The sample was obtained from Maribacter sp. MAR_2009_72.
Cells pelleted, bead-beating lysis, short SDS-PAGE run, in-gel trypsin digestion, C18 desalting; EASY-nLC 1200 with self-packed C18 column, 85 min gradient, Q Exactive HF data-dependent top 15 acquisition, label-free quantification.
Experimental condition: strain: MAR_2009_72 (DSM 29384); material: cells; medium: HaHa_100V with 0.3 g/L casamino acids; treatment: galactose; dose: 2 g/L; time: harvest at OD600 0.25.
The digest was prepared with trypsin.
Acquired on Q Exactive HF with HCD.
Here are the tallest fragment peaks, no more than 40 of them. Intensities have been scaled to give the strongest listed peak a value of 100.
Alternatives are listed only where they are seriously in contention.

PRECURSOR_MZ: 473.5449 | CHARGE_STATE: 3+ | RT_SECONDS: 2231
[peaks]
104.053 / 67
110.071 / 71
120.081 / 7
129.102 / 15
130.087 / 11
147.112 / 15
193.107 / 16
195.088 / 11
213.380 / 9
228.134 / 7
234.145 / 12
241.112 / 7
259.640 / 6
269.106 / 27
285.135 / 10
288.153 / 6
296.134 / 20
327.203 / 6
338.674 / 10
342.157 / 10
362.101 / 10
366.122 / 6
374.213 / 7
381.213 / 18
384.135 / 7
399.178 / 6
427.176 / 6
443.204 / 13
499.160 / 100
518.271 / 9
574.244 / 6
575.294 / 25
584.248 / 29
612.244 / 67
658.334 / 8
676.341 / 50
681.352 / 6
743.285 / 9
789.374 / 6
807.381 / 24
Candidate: HMDDIMTGHFSK
How sure: secure, 99%
Alternative assignments: none found
Calculated monoisotopic mass: 1417.6119 Da
Bonds covered: 10 of 11
Neutral mass: 1417.613 Da
Order not fixed by the main ion series: H1-M2
Marked peaks: 147.112 y1 | 234.145 y2 | 381.213 y3 | 518.271 y4 | 259.640 y4²⁺ | 575.294 y5 | 288.153 y5²⁺ | 676.341 y6 | 338.674 y6²⁺ | 807.381 y7 | 269.106 b2 | 384.135 b3 | 499.160 b4 | 612.244 b5 | 743.285 b6 | 129.102 y1-H2O | 130.087 y1-NH3 | 658.334 y6-H2O | 789.374 y7-H2O | 366.122 b3-H2O | 241.112 a2 | 584.248 a5 | 195.088 GH internal | 285.135 HF internal | 296.134 TGH internal | 342.157 GHF internal | 362.101 MDD internal | 427.176 MTGH internal | 443.204 TGHF internal | 104.053 M immonium | 110.071 H immonium | 120.081 F immonium